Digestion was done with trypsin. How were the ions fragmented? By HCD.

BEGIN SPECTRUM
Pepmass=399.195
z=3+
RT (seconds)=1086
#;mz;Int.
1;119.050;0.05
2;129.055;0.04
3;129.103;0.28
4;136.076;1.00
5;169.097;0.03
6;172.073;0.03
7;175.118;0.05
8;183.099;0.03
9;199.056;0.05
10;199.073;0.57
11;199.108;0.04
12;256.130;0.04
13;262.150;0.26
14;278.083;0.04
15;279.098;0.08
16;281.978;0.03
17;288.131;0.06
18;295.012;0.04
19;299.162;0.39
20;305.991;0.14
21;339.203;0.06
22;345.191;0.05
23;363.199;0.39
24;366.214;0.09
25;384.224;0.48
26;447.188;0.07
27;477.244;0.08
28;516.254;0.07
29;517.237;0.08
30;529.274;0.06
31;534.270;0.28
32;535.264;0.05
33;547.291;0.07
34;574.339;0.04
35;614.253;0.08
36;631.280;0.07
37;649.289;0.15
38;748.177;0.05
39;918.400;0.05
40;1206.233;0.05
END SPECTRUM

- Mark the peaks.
  175.12 (y1 +R); 262.15 (y2 +S); 363.20 (y3 +T); 477.24 (y4 +N); 534.27 (y5 +G); 649.29 (y6 +D); 384.22 (b4); 547.29 (b5 +Y); 345.19 (y3-H2O); 516.25 (y5-H2O); 517.24 (y5-NH3); 631.28 (y6-H2O); 199.11 (b2-NH3); 366.21 (b4-H2O); 529.27 (b5-H2O); 169.10 (internal-PA); 172.07 (internal-GN); 256.13 (internal-SPA); 279.10 (internal-YD); 447.19 (internal-PAYD); 136.08 (immonium Y)

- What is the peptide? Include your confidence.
  1) KSPAYDGNTSR (99%)

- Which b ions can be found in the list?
  b4 and b5.

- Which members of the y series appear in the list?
  y1, y2, y3, y4, y5 and y6.

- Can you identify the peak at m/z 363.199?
  That's y3 at m/z 363.199, in other words the last 3 residues (TSR), charge 1+.

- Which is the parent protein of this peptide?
  CNK3/IPCEF1 fusion protein (CNK3/IPCEF1, G9CGD6), residues 104 to 114; it is shared, with other genes numbering 1.